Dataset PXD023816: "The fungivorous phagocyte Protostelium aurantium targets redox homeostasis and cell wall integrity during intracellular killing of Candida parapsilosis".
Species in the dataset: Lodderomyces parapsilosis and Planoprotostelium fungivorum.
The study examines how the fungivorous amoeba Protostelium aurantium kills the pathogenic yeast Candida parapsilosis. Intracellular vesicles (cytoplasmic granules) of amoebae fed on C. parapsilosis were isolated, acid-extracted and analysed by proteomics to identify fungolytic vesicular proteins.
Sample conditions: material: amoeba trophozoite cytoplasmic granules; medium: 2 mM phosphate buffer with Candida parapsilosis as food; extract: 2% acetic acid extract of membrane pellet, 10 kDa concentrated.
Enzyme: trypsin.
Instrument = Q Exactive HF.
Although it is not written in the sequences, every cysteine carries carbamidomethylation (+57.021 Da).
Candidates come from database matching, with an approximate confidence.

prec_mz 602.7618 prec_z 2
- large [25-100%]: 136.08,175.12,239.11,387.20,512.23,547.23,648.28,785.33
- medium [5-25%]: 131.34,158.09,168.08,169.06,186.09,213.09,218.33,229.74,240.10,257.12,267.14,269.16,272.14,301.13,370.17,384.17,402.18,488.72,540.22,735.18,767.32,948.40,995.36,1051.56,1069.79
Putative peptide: QGAYHTCPDR, probability 0.99
Chemical formula: C49H73N17O17S
Error: -0.0 ppm
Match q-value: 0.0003
Protein match: Polymorphic outer membrane protein (PROFUN_03468, A0A2P6MN65)
Protein positions: 382-391
Protein's organism: Planoprotostelium fungivorum
Identified fragments: 175.12 y1 | 387.20 y3 | 547.23 y4 | 648.28 y5 | 785.33 y6 | 948.40 y7 | 186.09 b2 | 257.12 b3 | 272.14 y2-H2O | 370.17 y3-NH3 | 767.32 y6-H2O | 384.17 y6-H2O++ | 168.08 b2-H2O | 169.06 b2-NH3 | 239.11 b3-H2O | 240.10 b3-NH3 | 402.18 b4-H2O | 540.22 b5-NH3 | 158.09 a2 | 213.09 internal PD | 301.13 internal YH | 136.08 imm Y